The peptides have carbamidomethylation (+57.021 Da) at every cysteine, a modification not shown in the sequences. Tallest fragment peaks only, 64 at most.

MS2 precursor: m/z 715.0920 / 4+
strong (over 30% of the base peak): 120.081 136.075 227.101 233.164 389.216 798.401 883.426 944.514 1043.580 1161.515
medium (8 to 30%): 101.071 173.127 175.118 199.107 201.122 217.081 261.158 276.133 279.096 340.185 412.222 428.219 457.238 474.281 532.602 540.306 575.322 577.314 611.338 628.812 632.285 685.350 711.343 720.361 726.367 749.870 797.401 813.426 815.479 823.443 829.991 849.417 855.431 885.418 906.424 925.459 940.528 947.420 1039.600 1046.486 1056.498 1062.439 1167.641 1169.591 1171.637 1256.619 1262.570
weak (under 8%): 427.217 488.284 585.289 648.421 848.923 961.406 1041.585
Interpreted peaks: 175.118: y1 +R, 474.281: y3 +WL, 611.338: y4 +H, 726.367: y5 +D, 797.401: y6 +A, 925.459: y7 +Q, 1056.498: y8 +M, 1169.591: y9 +L, 585.289: y9^2, 1256.619: y10 +S, 628.812: y10^2, 685.350: y11^2 +L, 457.238: y11^3, 749.870: y12^2 +E, 798.401: y13^2 +P, 532.602: y13^3, 848.923: y14^2 +T, 906.424: y15^2 +D, 201.122: b2 +VT, 720.361: b6, 883.426: b7 +Y, 1046.486: b8 +Y, 1161.515: b9 +D, 1262.570: b10 +T, 173.127: a2, 855.431: a7, 199.107: internal TP, 217.081: internal DT, 227.101: internal PE, 279.096: internal YD, 340.185: internal PEL, 427.217: internal PELS, 101.071: imm Q, 120.081: imm F, 136.075: imm Y, 849.417: y14^2 13C
ID: VTFRDTYYDTPELSLMQADHWLR [almost certain, 99%]
Theoretical neutral mass: 2856.3541 Da
Error: -5.3 ppm
Bond coverage: 17 of 22
Organism: Homo sapiens
Order taken from the database: V1-T2, F3-T6, W21-L22

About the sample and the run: organism=Homo sapiens. Digestion protease: trypsin. MS/MS fragmentation: HCD.